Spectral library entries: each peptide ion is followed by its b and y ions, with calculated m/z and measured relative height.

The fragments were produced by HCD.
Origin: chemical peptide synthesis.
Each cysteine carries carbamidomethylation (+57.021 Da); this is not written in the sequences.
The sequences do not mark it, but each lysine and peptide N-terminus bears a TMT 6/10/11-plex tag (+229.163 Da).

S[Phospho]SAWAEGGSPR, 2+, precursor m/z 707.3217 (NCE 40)
175.119 | 100 <y1+>;
272.172 | 44 <y2+>;
359.204 | 16 <y3+>;
397.169 | 16 <b1+>;
473.247 | 80 <y5+>;
555.238 | 13 <b3+>;
602.289 | 21 <y6+>;
673.326 | 30 <y7+>;
741.317 | 5 <b4+>;
812.354 | 7 <b5+>;
859.406 | 20 <y8+>;
930.443 | 10 <y9+>;
1017.475 | 19 <y10+>

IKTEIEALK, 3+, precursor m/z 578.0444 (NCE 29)
343.254 | 7 <b1+>;
350.760 | 7 <b2++>;
376.276 | 23 <y1+>;
401.284 | 6 <b3++>;
465.805 | 100 <b4++>;
489.360 | 20 <y2+>;
522.347 | 56 <b5++>;
560.397 | 41 <y3+>;
586.868 | 86 <b6++>;
622.387 | 59 <b7++>;
678.929 | 30 <b8++>;
689.440 | 31 <y4+>;
695.440 | 31 <y8++>;
802.524 | 37 <y5+>;
930.602 | 2 <b4+>;
1032.614 | 3 <y7+>

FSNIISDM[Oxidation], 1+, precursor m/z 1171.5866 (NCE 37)
166.053 | 1 <y1+>;
377.239 | 19 <b1+>;
464.271 | 21 <b2+>;
578.314 | 100 <b3+>;
691.398 | 50 <b4+>;
804.482 | 20 <b5+>;
891.514 | 6 <b6+>;
1006.541 | 10 <b7+>

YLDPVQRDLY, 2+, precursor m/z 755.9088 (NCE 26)
393.234 | 7 <b1+>;
506.318 | 5 <b2+>;
551.316 | 3 <b7++>;
608.830 | 14 <b8++>;
621.345 | 98 <b3+>;
665.372 | 6 <b9++>;
694.352 | 1 <y5+>;
718.397 | 1 <b4+>;
817.466 | 6 <b5+>;
890.473 | 100 <y7+>;
945.524 | 2 <b6+>;
1005.500 | 4 <y8+>;
1118.584 | 5 <y9+>